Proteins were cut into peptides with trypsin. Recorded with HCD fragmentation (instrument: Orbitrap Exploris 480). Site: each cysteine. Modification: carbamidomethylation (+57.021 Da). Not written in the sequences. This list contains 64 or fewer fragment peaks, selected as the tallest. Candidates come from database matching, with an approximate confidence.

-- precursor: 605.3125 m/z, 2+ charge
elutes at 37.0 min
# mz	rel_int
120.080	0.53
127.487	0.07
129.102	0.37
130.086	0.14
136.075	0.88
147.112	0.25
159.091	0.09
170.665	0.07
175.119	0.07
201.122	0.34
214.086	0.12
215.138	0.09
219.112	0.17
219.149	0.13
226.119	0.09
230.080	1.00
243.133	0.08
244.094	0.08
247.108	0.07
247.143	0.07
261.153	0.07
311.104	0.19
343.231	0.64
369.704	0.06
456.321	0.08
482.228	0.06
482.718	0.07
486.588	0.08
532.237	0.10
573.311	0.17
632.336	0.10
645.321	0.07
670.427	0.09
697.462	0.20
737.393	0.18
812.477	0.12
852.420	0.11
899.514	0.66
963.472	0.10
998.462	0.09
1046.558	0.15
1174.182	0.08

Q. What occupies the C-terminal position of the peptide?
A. K = lysine.

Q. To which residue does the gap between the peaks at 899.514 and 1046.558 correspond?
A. That is a gap of 147.044, so it matches methionine (M) with oxidation (residue mass 147.035).

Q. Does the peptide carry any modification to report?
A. Reportable modification: yes; oxidation on M2.

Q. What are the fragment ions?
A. y1 +K 147.112, y3 +PV 343.231, y4 +L 456.321, y6 +IQ 697.462, y7 +D 812.477, y8 +S 899.514, y9 +M[Oxidation] 1046.558, b2 +YM[Oxidation] 311.104, y1-H2O 129.102, y1-NH3 130.086, b2-CH4SO 247.108, prec-CH4SO 2+ 573.311, imm Y 136.075

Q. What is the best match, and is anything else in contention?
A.
1. YM[Oxidation]SDIQLPVK 0.99

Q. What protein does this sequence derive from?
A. Probable phosphomannomutase (F52B11.2, Q9XUE6), residues 112 to 121.

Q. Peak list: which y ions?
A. y1, y3, y4, y6, y7, y8 and y9.

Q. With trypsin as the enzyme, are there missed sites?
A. No missed cleavages.

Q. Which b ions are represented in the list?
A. b2.